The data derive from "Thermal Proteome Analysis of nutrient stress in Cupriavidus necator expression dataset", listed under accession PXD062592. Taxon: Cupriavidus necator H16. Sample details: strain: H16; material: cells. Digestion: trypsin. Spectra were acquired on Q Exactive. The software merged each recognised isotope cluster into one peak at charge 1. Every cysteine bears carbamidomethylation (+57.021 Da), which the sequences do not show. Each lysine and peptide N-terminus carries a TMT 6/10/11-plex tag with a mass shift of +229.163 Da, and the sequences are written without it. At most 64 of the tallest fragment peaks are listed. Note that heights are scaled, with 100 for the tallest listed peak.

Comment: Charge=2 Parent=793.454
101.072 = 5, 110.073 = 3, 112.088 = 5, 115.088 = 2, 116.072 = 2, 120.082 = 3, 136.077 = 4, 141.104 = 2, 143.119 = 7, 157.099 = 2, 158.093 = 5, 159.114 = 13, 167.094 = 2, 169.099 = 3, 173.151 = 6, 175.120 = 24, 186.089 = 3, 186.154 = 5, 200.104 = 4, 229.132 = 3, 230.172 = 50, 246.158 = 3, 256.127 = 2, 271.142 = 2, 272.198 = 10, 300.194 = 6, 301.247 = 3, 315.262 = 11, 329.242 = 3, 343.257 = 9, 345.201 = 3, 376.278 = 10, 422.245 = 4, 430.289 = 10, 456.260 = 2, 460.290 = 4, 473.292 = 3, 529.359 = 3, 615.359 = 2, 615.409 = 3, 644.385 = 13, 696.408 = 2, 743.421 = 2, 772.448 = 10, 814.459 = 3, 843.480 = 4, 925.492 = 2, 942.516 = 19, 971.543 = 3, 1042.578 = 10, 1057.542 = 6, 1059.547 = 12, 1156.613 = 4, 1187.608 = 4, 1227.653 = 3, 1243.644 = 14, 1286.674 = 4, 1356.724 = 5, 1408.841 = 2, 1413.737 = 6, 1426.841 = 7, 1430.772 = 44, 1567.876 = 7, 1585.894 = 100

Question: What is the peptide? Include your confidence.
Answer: LSVDQAQAANIAR
Match probability: 90%

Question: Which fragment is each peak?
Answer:
1585.894	p
230.172	whole tag
175.120	y1
942.516	y9
1243.644	y12
644.385	b4
315.262	a1
772.448	b5
430.289	b2
1042.578	b8
343.257	b1
1057.542	y10
112.088	R-NH3 immonium
158.093	y1-NH3
101.072	Q immonium
843.480	b6
1156.613	y11
814.459	y8
246.158	y2
971.543	b7
229.132	y2-NH3
529.359	b3
1227.653	b10
615.359	y6
743.421	y7
925.492	y9-NH3
456.260	y4-NH3
271.142	AQA internal